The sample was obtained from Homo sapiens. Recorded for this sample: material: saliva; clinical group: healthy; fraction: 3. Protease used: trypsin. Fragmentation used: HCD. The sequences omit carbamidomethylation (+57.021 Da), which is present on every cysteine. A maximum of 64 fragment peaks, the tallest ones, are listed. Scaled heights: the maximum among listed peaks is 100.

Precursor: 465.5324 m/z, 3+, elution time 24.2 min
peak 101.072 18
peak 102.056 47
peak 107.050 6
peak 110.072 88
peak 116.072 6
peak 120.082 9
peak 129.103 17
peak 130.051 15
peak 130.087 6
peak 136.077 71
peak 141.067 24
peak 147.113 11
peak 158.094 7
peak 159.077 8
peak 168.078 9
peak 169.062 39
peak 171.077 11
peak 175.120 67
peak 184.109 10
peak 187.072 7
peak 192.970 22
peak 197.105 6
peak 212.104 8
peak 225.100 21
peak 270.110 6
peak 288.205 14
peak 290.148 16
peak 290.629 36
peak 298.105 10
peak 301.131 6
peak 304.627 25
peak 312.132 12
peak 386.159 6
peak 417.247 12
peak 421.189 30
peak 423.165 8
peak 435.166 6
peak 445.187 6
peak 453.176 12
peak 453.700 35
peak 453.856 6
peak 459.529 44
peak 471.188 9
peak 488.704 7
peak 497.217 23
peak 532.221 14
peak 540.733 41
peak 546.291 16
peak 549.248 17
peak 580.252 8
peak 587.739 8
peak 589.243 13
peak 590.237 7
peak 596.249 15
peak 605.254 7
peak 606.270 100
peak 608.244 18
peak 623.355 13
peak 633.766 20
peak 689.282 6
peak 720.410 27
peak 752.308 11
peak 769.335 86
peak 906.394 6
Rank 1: QGQ[Deamidated]SSHYGQMDR
Assignment confidence: 0.95
Could also be: nothing close
Calculated mass: 1393.5681 Da | Precursor mass error: +5.2 ppm | Bond coverage: 11 of 11 | Protein's organism: Homo sapiens | Order not shown by the fragments: none
Fragment assignments: 175.120 y1, 290.148 y2, 421.189 y3, 549.248 y4, 606.270 y5, 769.335 y6, 906.394 y7, 453.700 y7 2+, 497.217 y8 2+, 540.733 y9 2+, 605.254 y10 2+, 633.766 y11 2+, 532.221 y4-NH3, 589.243 y5-NH3, 752.308 y6-NH3, 445.187 y7-NH3 2+, 488.704 y8-NH3 2+, 596.249 y10-H2O 2+, 168.078 b2-H2O, 169.062 b2-NH3, 298.105 b3-NH3, 471.188 b5-H2O, 608.244 b6-H2O, 304.627 b6-H2O 2+, 386.159 b7-H2O 2+, 101.072 a1, 158.094 a2, 459.529 prec-H2O 3+, 159.077 internal-GQ[Deamidated]-CO, 187.072 internal-GQ[Deamidated], 197.105 internal-SH-CO, 225.100 internal-SH, 301.131 internal-HY, 312.132 internal-SSH, 110.072 H immonium, 136.077 Y immonium